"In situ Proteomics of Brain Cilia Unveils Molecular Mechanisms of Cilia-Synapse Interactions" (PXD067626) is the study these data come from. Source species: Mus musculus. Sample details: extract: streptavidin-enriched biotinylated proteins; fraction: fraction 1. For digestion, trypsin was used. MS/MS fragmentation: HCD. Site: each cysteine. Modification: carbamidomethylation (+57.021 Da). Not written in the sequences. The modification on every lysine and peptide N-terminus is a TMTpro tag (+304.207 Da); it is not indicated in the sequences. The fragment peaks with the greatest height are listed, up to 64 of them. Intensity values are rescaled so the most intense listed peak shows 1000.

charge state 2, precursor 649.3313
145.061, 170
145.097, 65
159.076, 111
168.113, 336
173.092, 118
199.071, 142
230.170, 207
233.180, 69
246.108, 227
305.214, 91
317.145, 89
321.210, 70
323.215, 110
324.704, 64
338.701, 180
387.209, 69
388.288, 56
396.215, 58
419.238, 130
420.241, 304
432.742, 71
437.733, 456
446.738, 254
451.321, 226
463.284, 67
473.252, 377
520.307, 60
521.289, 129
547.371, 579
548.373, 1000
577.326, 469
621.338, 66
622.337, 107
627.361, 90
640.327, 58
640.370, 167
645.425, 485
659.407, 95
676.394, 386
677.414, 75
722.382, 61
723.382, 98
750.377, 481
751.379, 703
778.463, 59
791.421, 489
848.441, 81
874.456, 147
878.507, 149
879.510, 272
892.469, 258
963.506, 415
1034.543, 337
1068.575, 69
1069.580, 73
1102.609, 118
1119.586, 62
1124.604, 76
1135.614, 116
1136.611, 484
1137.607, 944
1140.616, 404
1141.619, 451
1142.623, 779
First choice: GTGGVDTAATGS
Estimated confidence: almost certain, 99%
PTMs: only the fixed ones
Explained intensity: 22%
Protein: Creatine kinase U-type, mitochondrial (Ckmt1, P30275)
Protein positions: 355-366
Cleavage: one end was not made by the enzyme
Order not shown by the fragments: G1-T2, T10-S12
Fragment ions: 145.06 [y2-H2O]; 246.11 [y3-H2O]; 305.21 [intact tag]; 317.15 [y4-H2O]; 463.28 [b2]; 520.31 [b3]; 577.33 [b4]; 640.33 [precursor-H2O++]; 676.39 [b5]; 791.42 [b6]; 874.46 [b7-H2O]; 892.47 [b7]; 963.51 [b8]; 1034.54 [b9]